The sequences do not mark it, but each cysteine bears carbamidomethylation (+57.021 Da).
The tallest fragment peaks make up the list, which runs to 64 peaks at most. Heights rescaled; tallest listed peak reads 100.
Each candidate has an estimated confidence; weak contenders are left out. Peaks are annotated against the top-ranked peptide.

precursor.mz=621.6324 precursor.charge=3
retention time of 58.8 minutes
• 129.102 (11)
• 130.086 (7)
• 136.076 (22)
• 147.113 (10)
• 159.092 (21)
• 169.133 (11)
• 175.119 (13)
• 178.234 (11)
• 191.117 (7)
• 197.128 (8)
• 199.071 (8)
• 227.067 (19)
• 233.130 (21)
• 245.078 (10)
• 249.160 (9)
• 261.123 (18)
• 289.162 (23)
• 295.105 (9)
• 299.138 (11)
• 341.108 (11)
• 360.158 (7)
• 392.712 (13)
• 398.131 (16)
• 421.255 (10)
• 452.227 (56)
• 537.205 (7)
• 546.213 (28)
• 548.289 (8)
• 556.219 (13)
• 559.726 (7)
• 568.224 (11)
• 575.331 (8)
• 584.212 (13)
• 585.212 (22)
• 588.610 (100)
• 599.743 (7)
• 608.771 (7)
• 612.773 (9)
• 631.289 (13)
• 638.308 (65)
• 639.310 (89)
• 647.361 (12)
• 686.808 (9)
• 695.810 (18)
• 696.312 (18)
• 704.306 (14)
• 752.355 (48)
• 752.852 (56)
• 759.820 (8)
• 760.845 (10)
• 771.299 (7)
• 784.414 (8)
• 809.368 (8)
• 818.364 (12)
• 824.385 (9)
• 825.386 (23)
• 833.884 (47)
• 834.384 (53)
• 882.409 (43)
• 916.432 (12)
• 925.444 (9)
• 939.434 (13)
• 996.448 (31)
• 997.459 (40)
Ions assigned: y1 (147.113); y5 (548.289); y6 (647.361); y7 (784.414); y7(2+) (392.712); y11(2+) (631.289); y12(2+) (695.810); y13(2+) (752.355); y14(2+) (833.884); y15(2+) (882.409); y15(3+) (588.610); b2 (197.128); b10(2+) (608.771); b14(2+) (809.368); y1-18 (129.102); y1-17 (130.086); y12-18(2+) (686.808); a2 (169.133); immonium Y (136.076); y12(2+) M+1 (696.312); y13(2+) M+1 (752.852); y14(2+) M+1 (834.384)
Top hit: VPYLECSTEHVMNGVK 0.99
Modified residues: only the fixed ones | Elemental formula: C80H127N21O26S2 | Mass error: +2.7 ppm | Matched intensity: 41% | Bond coverage: 10 of 15 | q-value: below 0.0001 | Residues whose order the peaks leave open: C6-E9, M12-G14

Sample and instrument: The digestion used trypsin. The measurements used Orbitrap Fusion Lumos as the mass spectrometer and HCD for fragmentation.